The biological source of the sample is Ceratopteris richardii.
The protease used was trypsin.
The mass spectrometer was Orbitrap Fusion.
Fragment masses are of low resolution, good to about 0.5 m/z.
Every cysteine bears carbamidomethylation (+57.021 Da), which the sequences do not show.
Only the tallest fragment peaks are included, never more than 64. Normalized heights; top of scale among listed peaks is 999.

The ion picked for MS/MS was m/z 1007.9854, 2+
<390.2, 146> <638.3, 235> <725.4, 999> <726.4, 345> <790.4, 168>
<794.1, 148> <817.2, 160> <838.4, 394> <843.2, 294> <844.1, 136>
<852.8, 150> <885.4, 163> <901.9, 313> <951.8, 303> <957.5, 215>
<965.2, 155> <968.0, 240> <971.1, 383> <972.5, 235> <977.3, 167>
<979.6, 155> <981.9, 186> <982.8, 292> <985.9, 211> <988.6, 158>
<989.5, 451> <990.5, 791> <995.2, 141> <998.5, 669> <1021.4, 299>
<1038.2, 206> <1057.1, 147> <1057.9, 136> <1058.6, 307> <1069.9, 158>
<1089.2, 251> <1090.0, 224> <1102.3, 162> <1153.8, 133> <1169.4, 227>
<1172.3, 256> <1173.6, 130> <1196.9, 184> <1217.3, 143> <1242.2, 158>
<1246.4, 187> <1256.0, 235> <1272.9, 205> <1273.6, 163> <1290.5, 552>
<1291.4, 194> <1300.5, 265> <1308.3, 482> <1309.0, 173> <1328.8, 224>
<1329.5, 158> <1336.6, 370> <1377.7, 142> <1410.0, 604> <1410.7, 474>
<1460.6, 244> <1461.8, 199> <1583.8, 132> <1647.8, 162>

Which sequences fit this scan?
IVVDQCQNGYISTFSQR
Estimated confidence: 0.99
Other candidates: -

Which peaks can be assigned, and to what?
y3+ at 390.2, y5+ at 638.3, y6+ at 725.4, y7+ at 838.4, y9+ at 1058.6, y11+ at 1300.5, y12+ at 1460.6, y15++ at 901.9, y16++ at 951.8, b8+ at 957.5, b11+ at 1290.5, b12+ at 1377.7, b11-NH3+ at 1273.6, parent-H2O++ at 998.5, y6+ isotope at 726.4, b11+ isotope at 1291.4

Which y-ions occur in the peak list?
y3, y5, y6, y7, y9, y11, y12, y15 and y16.

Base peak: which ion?
Peak m/z 725.4 -> y6+: the last 6 residues (STFSQR), charge 1+.

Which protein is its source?
DUF2470 domain-containing protein (KP509_19G075100, A0A8T2SPV9), residues 95 to 111.

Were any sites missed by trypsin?
None present.